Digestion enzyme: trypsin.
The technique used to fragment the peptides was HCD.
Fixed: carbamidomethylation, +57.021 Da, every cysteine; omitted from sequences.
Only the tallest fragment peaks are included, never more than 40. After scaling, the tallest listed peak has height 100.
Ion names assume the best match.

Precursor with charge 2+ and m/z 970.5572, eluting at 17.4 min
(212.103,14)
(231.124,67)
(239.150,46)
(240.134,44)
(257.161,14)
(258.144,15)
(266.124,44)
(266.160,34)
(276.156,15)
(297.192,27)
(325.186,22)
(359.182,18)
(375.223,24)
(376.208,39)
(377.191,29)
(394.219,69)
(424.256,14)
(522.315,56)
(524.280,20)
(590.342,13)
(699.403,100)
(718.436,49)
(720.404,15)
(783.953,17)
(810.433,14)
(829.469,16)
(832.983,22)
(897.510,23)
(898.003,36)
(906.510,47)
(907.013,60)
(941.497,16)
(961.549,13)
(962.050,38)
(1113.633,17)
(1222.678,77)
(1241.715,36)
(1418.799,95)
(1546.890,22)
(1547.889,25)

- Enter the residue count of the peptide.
  The peptide has 18 residues.

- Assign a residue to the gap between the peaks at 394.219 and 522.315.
  Spacing 128.096 -> lysine (K), residue mass 128.095.

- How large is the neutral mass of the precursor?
  1939.100 Da, found by subtracting 1.00728 from the m/z and multiplying the difference by 2.

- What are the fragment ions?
  276.16 → y2+
375.22 → y3+
699.40 → y7+
941.50 → y9+
1222.68 → y12+
1418.80 → y14+
1546.89 → y15+
906.51 → y17++
266.16 → b2+
394.22 → b3+
522.32 → b4+
718.44 → b6+
1241.72 → b11+
832.98 → b16++
897.51 → b17++
258.14 → y2-H2O+
810.43 → y8-NH3+
829.47 → y16-NH3++
898.00 → y17-NH3++
376.21 → b3-H2O+
377.19 → b3-NH3+
1547.89 → b15-H2O+
961.55 → prec-H2O++
962.05 → prec-NH3++
212.10 → int(PGG)
257.16 → int(QK)
266.12 → int(HQ)
325.19 → int(PGGI)
424.26 → int(PGGIV)
524.28 → int(PALNQ)
907.01 → y17++ iso1

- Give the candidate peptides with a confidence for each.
  KHQKPVPALNQPGGIVEK
Probability correct: 99%
Runners-up: nothing close